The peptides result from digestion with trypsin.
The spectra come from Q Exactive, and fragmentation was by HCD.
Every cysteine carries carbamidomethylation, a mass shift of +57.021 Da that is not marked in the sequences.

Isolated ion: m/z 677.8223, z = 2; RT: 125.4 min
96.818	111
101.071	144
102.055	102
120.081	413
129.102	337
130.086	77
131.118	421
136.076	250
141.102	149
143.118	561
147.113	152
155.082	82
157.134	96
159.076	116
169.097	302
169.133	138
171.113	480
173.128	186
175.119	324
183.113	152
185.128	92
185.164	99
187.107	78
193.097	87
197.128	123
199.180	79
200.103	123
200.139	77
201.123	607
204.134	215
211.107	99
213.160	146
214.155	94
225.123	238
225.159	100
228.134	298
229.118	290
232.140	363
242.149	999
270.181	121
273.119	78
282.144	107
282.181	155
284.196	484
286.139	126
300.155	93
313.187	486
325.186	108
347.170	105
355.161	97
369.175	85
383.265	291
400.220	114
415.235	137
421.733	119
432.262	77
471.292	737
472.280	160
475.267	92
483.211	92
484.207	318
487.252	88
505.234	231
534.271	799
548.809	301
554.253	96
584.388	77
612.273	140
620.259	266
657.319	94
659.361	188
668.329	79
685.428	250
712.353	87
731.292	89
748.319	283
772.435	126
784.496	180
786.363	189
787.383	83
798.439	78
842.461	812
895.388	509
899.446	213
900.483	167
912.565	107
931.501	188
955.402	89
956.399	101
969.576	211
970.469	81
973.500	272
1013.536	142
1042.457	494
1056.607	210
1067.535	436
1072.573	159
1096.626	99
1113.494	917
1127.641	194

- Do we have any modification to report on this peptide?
  None to report.

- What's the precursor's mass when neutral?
  Neutral mass: 1353.630 Da; formula: (m/z − 1.00728) × 2.

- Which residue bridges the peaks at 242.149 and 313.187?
  Delta = 71.038; match: alanine (A) (residue mass 71.037).

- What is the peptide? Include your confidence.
  LQAFFQDASDGR (prob. 0.99)

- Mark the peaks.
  [(101.071, "imm(Q)"), (120.081, "imm(F)"), (175.119, "y1"), (214.155, "a2"), (225.123, "b2-NH3"), (232.140, "y2"), (242.149, "b2"), (313.187, "b3"), (347.170, "y3"), (505.234, "y5"), (612.273, "y11-H2O++"), (620.259, "y6"), (731.292, "y7-NH3"), (748.319, "y7"), (895.388, "y8"), (1042.457, "y9"), (1113.494, "y10")]
Another precursor seems to contribute: AVIVMPATTPEVK/2 at m/z 678.38, with y1 147.113, b2 171.113, b3 284.196, b4 383.265, y8 842.461, y9 973.500, y10 1072.573